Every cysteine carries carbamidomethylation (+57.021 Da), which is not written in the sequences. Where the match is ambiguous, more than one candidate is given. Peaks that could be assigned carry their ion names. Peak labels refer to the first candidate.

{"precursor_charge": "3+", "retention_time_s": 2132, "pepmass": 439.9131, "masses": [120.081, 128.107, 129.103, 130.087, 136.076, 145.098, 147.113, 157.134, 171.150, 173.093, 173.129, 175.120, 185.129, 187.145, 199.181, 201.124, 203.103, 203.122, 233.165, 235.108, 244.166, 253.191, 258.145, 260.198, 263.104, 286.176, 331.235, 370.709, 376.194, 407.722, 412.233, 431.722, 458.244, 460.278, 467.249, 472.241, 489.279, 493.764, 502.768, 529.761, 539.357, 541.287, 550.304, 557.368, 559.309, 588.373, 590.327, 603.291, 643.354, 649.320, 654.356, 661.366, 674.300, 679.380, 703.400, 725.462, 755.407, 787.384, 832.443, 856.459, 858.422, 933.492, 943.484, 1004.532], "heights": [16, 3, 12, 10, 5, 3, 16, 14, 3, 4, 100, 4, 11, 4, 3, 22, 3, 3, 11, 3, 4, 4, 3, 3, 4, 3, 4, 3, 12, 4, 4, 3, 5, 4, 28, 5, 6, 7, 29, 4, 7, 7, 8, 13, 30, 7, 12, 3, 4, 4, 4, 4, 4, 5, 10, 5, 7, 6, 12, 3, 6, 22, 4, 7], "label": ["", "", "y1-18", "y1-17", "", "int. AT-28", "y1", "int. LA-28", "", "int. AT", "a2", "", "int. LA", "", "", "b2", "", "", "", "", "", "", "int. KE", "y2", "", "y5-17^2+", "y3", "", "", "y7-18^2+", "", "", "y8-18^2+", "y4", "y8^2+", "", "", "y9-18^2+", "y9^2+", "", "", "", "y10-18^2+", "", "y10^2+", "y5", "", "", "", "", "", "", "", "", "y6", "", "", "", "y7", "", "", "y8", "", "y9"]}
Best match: SLLATEDKEALK
Assignment confidence: 99%
Modified residues: none | Chemical formula: C57H100N14O21 | Calculated monoisotopic mass: 1316.7187 Da | Precursor error: -1.0 ppm | Matched intensity: 65% | Bond coverage: 10 of 11 | Organism: Homo sapiens | Order not fixed by the main ion series: S1-L2

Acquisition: The sample analysed here came from Homo sapiens. Spectra were acquired by HCD fragmentation.